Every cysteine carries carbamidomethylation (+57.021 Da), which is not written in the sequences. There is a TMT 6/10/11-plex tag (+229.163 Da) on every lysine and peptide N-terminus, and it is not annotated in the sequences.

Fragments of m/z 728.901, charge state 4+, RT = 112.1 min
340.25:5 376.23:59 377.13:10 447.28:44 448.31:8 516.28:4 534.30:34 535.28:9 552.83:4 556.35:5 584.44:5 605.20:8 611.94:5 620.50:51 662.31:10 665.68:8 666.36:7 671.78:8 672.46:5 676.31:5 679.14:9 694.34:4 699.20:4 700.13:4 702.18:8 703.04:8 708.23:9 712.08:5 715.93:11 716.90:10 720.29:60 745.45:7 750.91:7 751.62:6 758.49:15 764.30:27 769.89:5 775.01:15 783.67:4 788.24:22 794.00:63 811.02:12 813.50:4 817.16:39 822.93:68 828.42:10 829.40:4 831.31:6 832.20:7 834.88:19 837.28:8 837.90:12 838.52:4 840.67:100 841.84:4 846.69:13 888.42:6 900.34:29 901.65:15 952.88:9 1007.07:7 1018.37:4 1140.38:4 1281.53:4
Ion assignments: 376.23 -> y1 +K; 447.28 -> y2 +A; 534.30 -> y3 +S; 605.20 -> y4 +A; 662.31 -> y5 +G; 837.90 -> y14^2+; 901.65 -> y15^2+ +Q; 1007.07 -> y17^2+ +PN; 584.44 -> b3 +QLI; 900.34 -> b6 +DSN; 620.50 -> b9^2+ +PNQ; 775.01 -> b12^2+ +PLV; 952.88 -> b15^2+ +ILE; 516.28 -> y3-H2O; 828.42 -> y14-H2O^2+; 556.35 -> a3; 377.13 -> y1 isotope; 448.31 -> y2 isotope; 535.28 -> y3 isotope
Plausible peptides:
1. QLIDSNPNQPLVILEMESGASAK - strong
Molecular formula: C121[13C]8H216N30[15N]2O41S | Monoisotopic mass: 2911.5731 Da | Cleavages seen: 11 of 22 | Protein's organism: Mus musculus | Precursor neutral mass: 2911.575 Da

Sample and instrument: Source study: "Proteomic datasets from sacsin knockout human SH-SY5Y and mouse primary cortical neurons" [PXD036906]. The sample originates from Mus musculus. Proteins were proteolysed with trypsin. Peptide fragmentation: CID. Fragments were measured at unit resolution, so match them within 0.5 m/z.